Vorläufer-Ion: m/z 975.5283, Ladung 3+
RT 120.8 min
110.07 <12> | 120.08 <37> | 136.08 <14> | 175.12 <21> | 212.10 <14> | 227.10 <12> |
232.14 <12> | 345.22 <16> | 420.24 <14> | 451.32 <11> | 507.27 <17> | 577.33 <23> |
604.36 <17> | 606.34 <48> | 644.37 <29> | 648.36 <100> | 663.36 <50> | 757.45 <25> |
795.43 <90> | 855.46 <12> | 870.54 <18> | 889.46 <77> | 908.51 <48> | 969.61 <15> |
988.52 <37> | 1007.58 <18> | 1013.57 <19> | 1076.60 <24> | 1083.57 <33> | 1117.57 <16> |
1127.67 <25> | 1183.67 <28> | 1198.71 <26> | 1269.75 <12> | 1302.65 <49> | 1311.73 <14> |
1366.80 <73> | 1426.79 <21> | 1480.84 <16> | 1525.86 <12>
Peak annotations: 120.08 immonium F | 136.08 immonium Y | 175.12 y1 | 232.14 y2 | 345.22 y3 | 577.33 b3 | 644.37 y6 | 648.36 b4 | 757.45 y7 | 795.43 b5 | 908.51 b6 | 1007.58 b7 | 1013.57 y9 | 1076.60 b8-H2O | 1183.67 y11 | 1311.73 y12
Match: [TMTpro]-GSQAFLVSIYNEQGIQQLGLELGR 99%
Mods: a TMTpro tag on the N-terminus; Molecular formula: C124[13C]7H211N33[15N]2O40; Calculated monoisotopic mass: 2923.5728 Da; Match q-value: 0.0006; Order taken from the database: G1-Q3, S8-E12, G14-I15, G19-E21

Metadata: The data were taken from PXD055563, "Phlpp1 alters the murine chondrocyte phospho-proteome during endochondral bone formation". The origin of the sample is Mus musculus. The study asks whether the phosphatases Phlpp1 and Phlpp2 regulate endochondral ossification and how their loss changes chondrocyte signaling. Chondrocytes from wild type, Phlpp1-/-, Phlpp2-/- and Phlpp1/2 double knockout mice were profiled by TMTpro-multiplexed total and phospho-proteomics, alongside transcriptomics. Recorded for this sample: material: chondrocytes; extract: total protein (unenriched); fraction: 10. Proteins were digested with trypsin. Data were collected on Orbitrap Fusion Lumos.